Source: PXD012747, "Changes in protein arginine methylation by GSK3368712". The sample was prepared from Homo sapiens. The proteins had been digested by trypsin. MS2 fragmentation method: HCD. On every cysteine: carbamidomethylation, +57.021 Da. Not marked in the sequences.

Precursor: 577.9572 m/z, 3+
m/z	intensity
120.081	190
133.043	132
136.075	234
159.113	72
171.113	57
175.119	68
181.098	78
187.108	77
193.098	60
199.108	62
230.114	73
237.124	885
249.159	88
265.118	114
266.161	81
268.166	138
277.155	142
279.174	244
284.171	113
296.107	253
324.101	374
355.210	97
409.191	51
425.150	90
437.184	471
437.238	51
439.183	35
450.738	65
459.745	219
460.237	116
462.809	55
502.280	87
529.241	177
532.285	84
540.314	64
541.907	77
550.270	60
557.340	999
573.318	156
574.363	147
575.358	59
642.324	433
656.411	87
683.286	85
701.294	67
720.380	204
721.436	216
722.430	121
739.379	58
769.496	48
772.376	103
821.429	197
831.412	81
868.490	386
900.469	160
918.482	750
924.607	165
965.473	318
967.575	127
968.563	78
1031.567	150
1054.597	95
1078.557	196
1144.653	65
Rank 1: TYCYLLPTFAFAHK
Confidence in the match: 0.99
Error: +0.4 ppm
Intensity explained: 43%
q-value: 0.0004
Protein: Pseudouridylate synthase 1 homolog (PUS1, Q9Y606)
Species: Homo sapiens
Peak labels:
120.081	190	Imm-F
133.043	132	Imm-C(cam)
136.075	234	Imm-Y
159.113	72	?
171.113	57	?
175.119	68	?
181.098	78	?
187.108	77	?
193.098	60	?
199.108	62	?
230.114	73	?
237.124	885	a2
249.159	88	?
265.118	114	b2
266.161	81	y2-18
268.166	138	?
277.155	142	?
279.174	244	?
284.171	113	y2
296.107	253	?
324.101	374	?
355.210	97	y3
409.191	51	?
425.150	90	b3
437.184	471	CYL internal
437.238	51	?
439.183	35	?
450.738	65	y8-18(2+)
459.745	219	y8(2+)
460.237	116	?
462.809	55	?
502.280	87	y4
529.241	177	?
532.285	84	?
540.314	64	?
541.907	77	?
550.270	60	CYLL internal
557.340	999	?
573.318	156	y5
574.363	147	?
575.358	59	?
642.324	433	?
656.411	87	?
683.286	85	b5-18
701.294	67	b5
720.380	204	y6
721.436	216	?
722.430	121	?
739.379	58	?
769.496	48	?
772.376	103	?
821.429	197	y7
831.412	81	?
868.490	386	?
900.469	160	y8-18
918.482	750	y8
924.607	165	?
965.473	318	?
967.575	127	?
968.563	78	?
1031.567	150	y9
1054.597	95	?
1078.557	196	?
1144.653	65	y10